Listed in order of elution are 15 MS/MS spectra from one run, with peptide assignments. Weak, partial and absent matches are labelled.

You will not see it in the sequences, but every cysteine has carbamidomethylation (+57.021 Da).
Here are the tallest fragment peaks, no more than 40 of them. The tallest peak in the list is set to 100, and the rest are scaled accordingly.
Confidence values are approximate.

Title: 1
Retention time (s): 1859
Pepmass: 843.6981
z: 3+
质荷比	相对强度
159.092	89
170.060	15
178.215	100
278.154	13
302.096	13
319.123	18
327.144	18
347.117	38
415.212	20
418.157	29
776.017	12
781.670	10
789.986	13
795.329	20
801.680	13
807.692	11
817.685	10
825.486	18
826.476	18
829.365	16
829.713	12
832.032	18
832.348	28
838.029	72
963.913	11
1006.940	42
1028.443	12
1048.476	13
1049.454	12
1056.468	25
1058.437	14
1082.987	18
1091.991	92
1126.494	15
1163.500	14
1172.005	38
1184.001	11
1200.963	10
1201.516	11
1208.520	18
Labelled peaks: no assignments
Call: no reliable match
Measured neutral mass: 2528.072 Da

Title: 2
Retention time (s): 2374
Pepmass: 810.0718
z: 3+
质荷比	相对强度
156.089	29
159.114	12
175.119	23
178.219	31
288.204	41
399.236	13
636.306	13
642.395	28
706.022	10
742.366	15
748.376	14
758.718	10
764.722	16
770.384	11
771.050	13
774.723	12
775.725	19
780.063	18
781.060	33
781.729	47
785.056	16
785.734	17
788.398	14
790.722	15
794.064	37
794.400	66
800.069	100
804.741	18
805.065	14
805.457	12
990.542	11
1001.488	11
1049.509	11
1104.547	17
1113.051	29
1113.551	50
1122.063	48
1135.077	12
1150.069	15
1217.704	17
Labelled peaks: no assignments
Call: unidentified
Measured neutral mass: 2427.194 Da

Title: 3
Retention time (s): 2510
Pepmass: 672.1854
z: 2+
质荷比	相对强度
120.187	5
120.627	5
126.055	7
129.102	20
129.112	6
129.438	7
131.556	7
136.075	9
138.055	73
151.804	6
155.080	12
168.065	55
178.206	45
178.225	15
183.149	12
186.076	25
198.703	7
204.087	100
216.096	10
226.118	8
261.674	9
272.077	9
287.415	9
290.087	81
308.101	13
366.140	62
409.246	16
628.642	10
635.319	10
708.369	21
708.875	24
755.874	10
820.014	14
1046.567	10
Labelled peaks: no assignments
Call: none found
Measured neutral mass: 1342.356 Da

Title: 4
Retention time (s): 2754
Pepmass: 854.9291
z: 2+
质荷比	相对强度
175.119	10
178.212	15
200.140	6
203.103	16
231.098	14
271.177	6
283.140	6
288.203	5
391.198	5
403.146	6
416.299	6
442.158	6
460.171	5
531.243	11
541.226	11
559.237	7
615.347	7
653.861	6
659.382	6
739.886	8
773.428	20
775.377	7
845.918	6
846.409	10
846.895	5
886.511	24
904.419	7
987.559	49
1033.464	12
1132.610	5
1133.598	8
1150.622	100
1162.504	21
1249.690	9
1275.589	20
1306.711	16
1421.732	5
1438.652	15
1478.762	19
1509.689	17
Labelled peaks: no assignments
Call: no confident match
Measured neutral mass: 1707.844 Da
Several fragments fit a peptide of similar m/z: AKAYLEEECPETLR (2+), giving 175.119 y1, 200.140 b2, 271.177 b3, 288.203 y2, 615.347 y5, 775.377 y6, 904.419 y7, 1033.464 y8, 1162.504 y9, 1275.589 y10, 1438.652 y11, 1509.689 y12

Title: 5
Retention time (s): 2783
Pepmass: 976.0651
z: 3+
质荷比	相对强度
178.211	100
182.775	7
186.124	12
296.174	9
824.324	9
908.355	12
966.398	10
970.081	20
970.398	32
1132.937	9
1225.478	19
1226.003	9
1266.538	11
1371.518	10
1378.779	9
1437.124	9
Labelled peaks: no assignments
Call: no confident match
Measured neutral mass: 2925.173 Da

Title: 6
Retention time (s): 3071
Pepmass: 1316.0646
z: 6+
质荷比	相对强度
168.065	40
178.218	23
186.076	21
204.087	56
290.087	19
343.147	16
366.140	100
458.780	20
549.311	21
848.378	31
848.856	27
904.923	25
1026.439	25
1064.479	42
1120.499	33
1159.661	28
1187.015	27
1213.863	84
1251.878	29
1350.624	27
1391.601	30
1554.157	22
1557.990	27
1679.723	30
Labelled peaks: no assignments
Call: not identified
Measured neutral mass: 7890.344 Da

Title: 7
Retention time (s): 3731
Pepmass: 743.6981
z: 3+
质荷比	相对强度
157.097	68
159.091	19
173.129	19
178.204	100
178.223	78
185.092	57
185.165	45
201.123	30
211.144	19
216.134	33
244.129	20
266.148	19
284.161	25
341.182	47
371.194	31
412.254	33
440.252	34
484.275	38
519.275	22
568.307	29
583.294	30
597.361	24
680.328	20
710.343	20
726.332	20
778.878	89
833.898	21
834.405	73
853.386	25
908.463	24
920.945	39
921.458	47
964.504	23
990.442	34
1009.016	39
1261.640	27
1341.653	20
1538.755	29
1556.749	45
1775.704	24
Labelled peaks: no assignments
Call: not identified
Measured neutral mass: 2228.072 Da

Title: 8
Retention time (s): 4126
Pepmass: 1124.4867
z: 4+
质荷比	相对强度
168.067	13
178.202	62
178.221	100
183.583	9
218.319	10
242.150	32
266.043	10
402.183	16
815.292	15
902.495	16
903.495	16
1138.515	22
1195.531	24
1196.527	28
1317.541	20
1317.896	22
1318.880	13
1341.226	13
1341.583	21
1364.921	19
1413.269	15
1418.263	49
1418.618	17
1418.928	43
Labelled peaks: no assignments
Call: unidentified
Measured neutral mass: 4493.918 Da

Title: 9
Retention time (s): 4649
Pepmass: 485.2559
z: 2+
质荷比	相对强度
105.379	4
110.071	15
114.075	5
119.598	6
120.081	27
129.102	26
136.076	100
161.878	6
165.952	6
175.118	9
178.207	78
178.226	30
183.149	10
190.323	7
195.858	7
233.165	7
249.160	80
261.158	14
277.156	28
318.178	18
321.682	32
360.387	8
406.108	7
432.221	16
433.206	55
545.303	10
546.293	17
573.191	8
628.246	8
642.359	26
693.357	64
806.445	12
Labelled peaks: 175.118 y1, 433.206 y3, 546.293 y4, 693.357 y5, 277.156 b2, 249.160 a2, 120.081 Imm-F, 136.076 Imm-Y
Call: IYFLEER
Estimated confidence: 60%
Measured neutral mass: 968.497 Da

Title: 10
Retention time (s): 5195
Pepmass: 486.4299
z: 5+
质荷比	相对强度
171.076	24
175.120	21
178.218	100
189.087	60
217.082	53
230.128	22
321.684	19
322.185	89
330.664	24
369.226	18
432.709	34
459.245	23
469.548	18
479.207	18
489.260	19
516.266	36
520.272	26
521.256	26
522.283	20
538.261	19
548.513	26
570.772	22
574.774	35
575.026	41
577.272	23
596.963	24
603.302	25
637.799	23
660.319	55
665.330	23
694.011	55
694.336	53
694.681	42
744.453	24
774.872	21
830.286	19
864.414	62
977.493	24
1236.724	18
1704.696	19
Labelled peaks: no assignments
Call: unknown
Measured neutral mass: 2427.113 Da
Several fragments fit a peptide of similar m/z: MSESGFKLLCHCLGFGSGHFR (5+), giving 175.120 y1, 322.185 y2, 459.245 y3, 516.266 y4, 603.302 y5, 660.319 y6, 864.414 y8, 977.493 y9

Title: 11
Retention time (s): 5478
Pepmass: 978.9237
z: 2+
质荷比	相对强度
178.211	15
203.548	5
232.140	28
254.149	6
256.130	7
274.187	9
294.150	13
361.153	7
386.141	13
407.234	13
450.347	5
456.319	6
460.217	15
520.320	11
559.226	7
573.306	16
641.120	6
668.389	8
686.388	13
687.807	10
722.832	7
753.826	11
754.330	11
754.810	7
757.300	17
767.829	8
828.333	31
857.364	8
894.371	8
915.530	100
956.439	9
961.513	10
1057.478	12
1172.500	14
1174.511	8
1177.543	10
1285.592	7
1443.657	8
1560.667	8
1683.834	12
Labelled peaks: no assignments
Call: no confident match
Measured neutral mass: 1955.833 Da

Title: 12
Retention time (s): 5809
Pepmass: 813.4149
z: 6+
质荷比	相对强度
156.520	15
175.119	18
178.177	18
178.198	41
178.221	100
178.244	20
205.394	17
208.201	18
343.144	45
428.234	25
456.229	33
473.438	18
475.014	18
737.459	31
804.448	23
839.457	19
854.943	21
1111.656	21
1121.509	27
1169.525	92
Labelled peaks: no assignments
Call: not identified
Measured neutral mass: 4874.446 Da

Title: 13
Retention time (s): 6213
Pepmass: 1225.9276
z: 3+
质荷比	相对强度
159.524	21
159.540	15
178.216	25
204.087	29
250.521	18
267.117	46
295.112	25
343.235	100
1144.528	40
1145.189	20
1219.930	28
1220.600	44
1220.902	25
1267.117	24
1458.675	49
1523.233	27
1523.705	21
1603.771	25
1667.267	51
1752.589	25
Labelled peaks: no assignments
Call: unassigned
Measured neutral mass: 3674.761 Da

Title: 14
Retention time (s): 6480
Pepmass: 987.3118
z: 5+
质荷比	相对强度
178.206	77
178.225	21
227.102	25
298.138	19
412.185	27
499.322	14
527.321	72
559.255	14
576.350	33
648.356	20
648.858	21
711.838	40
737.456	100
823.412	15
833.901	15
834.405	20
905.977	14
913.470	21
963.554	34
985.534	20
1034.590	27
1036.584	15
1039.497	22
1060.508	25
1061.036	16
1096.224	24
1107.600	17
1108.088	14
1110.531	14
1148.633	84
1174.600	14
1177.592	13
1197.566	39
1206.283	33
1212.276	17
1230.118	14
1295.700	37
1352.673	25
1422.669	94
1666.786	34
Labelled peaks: no assignments
Call: unidentified
Measured neutral mass: 4931.523 Da

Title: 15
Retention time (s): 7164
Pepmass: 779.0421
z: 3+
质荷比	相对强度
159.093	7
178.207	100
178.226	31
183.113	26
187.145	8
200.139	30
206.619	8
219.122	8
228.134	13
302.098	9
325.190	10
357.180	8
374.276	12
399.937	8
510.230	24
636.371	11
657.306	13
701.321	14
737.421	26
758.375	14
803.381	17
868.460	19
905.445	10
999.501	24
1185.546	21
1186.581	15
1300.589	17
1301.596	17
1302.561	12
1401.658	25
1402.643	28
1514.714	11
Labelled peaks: no assignments
Call: unassigned
Measured neutral mass: 2334.104 Da

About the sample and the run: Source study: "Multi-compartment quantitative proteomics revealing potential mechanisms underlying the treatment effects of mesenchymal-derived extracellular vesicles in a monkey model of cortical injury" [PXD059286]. The analysed material came from Macaca mulatta. Aged female rhesus monkeys received a cortical injury to the hand area of primary motor cortex and were given intravenous vehicle (PBS) or mesenchymal stromal cell-derived extracellular vesicles; brain tissue, CSF and plasma proteomes were profiled over time. These runs are depleted plasma collected 14 days after injury, before the second infusion, from six monkeys. Conditions of this sample: material: depleted plasma; health: cortical injury of primary motor cortex; time: 14 days after injury (before second infusion). Proteolytic enzyme: trypsin. MS2 spectra: HCD, acquired on Orbitrap Fusion Lumos.